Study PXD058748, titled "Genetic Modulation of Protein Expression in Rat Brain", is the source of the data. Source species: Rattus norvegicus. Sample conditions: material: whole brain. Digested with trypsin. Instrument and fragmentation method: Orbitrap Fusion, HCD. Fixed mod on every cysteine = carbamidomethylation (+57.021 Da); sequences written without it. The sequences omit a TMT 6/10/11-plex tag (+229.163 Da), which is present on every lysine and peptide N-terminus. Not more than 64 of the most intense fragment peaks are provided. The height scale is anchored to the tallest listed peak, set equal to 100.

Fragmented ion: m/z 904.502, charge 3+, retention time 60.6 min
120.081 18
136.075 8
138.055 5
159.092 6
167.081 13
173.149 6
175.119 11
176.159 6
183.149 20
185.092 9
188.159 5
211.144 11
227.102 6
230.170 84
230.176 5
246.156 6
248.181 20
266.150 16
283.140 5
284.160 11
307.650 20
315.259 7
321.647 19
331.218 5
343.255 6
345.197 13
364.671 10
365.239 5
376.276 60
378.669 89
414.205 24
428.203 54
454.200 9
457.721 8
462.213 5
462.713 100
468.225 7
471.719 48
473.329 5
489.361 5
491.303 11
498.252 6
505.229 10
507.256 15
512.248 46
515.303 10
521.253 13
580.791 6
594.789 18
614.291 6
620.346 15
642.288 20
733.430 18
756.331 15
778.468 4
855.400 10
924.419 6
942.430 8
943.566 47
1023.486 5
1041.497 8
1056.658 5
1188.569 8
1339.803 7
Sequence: DCHNVSVFLAPSVLPLLEDK, 0.99
Molecular formula: C117[13C]8H201N27[15N]2O35S
Calculated mass: 2710.4770 Da
Matched intensity: 78%
From protein: Adenine nucleotide translocase lysine methyltransferase (Antkmt, A6HD52)
Protein positions: 150-169
Protein's organism: Rattus norvegicus
Observed mass: 2710.484 Da
Stretches of unproven order: L9-A10, P11-V13, P15-L16
Marked peaks: {"376.276": "y1", "491.303": "y2", "246.156": "y2 2+", "620.346": "y3", "733.430": "y4", "943.566": "y6", "1056.658": "y7", "1339.803": "y10", "345.197": "b1", "505.229": "b2", "642.288": "b3", "321.647": "b3 2+", "756.331": "b4", "378.669": "b4 2+", "855.400": "b5", "428.203": "b5 2+", "942.430": "b6", "471.719": "b6 2+", "1041.497": "b7", "521.253": "b7 2+", "1188.569": "b8", "594.789": "b8 2+", "924.419": "b6-H2O", "462.713": "b6-H2O 2+", "1023.486": "b7-H2O", "512.248": "b7-H2O 2+", "614.291": "a3", "167.081": "internal-PS-H2O", "183.149": "internal-LP-CO", "185.092": "internal-PS", "211.144": "internal-LP", "266.150": "internal-PSV-H2O", "284.160": "internal-PSV", "120.081": "immonium F", "230.170": "whole tag"}